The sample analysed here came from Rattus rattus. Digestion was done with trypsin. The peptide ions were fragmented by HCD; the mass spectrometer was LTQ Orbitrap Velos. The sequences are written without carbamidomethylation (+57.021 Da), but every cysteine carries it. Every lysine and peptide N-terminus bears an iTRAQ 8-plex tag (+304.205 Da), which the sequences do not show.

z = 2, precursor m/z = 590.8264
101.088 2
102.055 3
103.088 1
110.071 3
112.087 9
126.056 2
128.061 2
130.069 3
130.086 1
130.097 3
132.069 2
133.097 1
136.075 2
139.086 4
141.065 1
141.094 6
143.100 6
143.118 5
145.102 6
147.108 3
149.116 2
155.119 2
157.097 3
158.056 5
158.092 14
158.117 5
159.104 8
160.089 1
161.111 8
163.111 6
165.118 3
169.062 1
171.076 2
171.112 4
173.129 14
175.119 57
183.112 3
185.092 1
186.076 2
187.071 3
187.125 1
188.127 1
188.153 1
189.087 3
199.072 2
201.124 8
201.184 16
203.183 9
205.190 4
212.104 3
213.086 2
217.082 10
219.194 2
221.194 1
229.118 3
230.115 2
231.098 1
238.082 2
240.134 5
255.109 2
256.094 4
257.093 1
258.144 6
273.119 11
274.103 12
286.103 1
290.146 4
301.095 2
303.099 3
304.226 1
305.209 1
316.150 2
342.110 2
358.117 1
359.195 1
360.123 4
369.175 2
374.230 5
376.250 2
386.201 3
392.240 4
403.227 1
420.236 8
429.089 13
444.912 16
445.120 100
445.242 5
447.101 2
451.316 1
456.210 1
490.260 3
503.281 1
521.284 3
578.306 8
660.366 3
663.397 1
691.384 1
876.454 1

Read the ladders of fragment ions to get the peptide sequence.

For the precursor at m/z 590.8264 in charge state 2+, the neutral mass is 1179.638 Da.

y-ion series, C-terminus onward, starting at 19.018 (water plus a proton):
y1 175.119: +156.101 = R
y2 290.146: +115.027 = D
y3 403.227: +113.081 = L/I
y4 490.260: +87.033 = S
y6 660.366: +170.106 = perhaps A + V, or G + L/I (order unknown)
Subtracting the last y ion from MH+: 520.28 = perhaps D + T, or E + S, after taking off the terminal +304.21 (order unknown)

Here is the b series, read from the N-terminus and starting from a proton (1.007):
b1 392.240: +391.233 = S with the terminal +304.21
b2 521.284: +129.044 = E
b3 578.306: +57.022 = G
b4 691.384: +113.078 = L/I

The peptide in the match is SEGLSLDR, at 1179.640 Da by calculation. The masses do not tell L from I, so that choice is not read from the ladders.

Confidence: 0.95
Fragment annotation: {"y1": 175.119, "y2": 290.146, "y3": 403.227, "y4": 490.260, "y6": 660.366, "b1": 392.240, "b2": 521.284, "b3": 578.306, "b4": 691.384, "y1-NH3": 158.092, "y2-NH3": 273.119, "y3-NH3": 386.201, "b2-H2O": 503.281, "a4": 663.397, "int(GLS-H2O)": 240.134, "int(GLS)": 258.144, "int(SLD)": 316.150, "imm. E": 102.055, "imm. R-NH3": 112.087, "whole tag": 305.209}